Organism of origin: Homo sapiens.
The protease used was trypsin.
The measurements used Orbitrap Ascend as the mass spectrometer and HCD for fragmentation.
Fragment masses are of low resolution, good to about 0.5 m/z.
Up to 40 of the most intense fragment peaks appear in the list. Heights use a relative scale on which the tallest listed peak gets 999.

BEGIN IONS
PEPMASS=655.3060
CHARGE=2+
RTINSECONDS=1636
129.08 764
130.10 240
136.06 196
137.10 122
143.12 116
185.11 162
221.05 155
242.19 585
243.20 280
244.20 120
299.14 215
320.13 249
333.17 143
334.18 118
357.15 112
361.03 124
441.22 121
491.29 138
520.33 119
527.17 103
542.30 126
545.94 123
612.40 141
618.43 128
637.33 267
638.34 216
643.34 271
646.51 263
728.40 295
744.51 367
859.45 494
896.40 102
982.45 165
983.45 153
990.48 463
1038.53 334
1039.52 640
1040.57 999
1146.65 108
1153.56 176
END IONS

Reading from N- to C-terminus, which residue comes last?
That is arginine (R).

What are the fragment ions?
y1 +R(+10.01): 185.11
y2 +G: 242.19
y4 +AQ: 441.22
y5 +T: 542.30
y6 +T: 643.34
y7 +T: 744.51
y8 +D: 859.45
y9 +M: 990.48
y11 +GV: 1146.65
b2 +YG: 221.05
b3 +V: 320.13
prec-H2O++: 646.51

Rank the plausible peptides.
- YGVMDTTTAQGR(+10.01) 99%

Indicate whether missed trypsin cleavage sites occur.
No, none.

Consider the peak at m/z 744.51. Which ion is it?
The ion y7 gives the peak at m/z 744.51; it corresponds to the last 7 residues (TTTAQGR), charge 1+.

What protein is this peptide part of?
Dehydrogenase/reductase SDR family member 7B (DHRS7B, Q6IAN0), residues 256 to 267.